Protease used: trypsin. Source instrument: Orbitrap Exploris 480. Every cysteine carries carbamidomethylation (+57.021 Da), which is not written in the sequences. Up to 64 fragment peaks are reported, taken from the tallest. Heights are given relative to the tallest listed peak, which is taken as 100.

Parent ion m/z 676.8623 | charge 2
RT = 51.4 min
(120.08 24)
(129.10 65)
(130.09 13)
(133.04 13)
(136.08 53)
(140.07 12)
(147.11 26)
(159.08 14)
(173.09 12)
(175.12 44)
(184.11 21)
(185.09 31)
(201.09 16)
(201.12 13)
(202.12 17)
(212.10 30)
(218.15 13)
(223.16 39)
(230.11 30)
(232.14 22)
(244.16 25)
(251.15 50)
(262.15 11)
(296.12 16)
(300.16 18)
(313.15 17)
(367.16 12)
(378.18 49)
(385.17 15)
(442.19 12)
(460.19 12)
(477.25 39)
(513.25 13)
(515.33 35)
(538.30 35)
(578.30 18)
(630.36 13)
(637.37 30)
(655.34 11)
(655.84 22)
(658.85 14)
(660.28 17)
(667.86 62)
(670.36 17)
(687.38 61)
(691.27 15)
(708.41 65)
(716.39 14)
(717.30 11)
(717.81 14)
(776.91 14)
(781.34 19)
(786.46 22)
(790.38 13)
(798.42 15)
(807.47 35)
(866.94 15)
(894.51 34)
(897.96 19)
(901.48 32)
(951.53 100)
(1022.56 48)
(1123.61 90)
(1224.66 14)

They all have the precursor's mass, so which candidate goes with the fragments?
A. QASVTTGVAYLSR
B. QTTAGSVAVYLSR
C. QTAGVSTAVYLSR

B.

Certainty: 99%
Fragment ions: immonium Y (136.08); internal TA (173.09); y1 (175.12); internal LS (201.12); a2 (202.12); b2-H2O (212.10); b2 (230.11); y2 (262.15); b3-H2O (313.15); b4-NH3 (385.17); b5-NH3 (442.19); y4 (538.30); y5 (637.37); precursor-H2O++ (667.86); y6 (708.41); y7 (807.47); y8 (894.51); y9 (951.53); y10 (1022.56); y11 (1123.61); y12 (1224.66)